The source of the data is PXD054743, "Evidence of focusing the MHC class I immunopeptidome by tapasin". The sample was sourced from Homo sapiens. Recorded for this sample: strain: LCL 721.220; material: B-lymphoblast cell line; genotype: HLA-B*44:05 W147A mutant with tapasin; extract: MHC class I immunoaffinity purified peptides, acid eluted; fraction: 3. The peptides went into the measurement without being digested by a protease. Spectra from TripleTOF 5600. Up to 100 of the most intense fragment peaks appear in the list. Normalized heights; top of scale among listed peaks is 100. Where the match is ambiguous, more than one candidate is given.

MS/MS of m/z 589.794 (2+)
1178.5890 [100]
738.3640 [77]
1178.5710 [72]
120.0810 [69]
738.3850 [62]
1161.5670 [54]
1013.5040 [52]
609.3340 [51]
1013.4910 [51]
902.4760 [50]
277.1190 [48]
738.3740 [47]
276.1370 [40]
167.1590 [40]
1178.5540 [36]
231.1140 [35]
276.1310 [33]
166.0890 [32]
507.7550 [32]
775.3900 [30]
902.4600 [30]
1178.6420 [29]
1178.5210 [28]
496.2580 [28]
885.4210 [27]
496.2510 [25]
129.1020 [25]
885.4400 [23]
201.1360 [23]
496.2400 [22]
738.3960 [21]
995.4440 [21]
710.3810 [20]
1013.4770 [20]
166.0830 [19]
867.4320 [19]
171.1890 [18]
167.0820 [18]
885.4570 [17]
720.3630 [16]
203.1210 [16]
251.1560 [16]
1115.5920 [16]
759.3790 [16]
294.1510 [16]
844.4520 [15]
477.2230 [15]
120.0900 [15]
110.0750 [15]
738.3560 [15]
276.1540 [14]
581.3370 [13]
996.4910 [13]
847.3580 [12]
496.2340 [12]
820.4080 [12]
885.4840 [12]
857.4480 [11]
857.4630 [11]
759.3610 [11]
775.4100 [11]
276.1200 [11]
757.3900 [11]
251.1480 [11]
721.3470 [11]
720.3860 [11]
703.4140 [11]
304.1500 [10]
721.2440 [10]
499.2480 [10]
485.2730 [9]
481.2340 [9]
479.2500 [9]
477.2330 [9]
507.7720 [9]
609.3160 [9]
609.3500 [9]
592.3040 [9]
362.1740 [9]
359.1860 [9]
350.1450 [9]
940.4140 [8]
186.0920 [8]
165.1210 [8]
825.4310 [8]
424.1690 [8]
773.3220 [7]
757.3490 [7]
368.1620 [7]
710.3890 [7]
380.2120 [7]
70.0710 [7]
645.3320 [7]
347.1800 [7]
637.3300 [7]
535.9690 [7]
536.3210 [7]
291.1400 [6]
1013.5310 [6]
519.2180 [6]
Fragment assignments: 120.0810 is imm(F), 166.0890 is y1, 276.1310 is y2-H2O, 277.1190 is y2-NH3, 294.1510 is y2, 350.1450 is internal ETH-H2O, 359.1860 is b3, 368.1620 is internal ETH, 481.2340 is internal ETHL, 496.2510 is b4, 581.3370 is a5, 592.3040 is b5-NH3, 609.3340 is b5, 710.3810 is a6, 720.3630 is b6-H2O, 721.3470 is b6-NH3, 738.3740 is b6, 820.4080 is y6, 857.4480 is a7, 867.4320 is b7-H2O, 885.4400 is b7, 996.4910 is b8-NH3, 1013.5040 is b8, 1178.5890 is p
Likeliest peptide: KETHLEFQF
Conf.: near certain, 99%
Monoisotopic mass: 1177.5768 Da
Explained intensity: 31%
Bond coverage: 6 of 8
From protein: Centrosomal protein of 152 kDa (CEP152, O94986)
Residues: 1437-1445
Taxon: Homo sapiens
Stretches of unproven order: K1-T3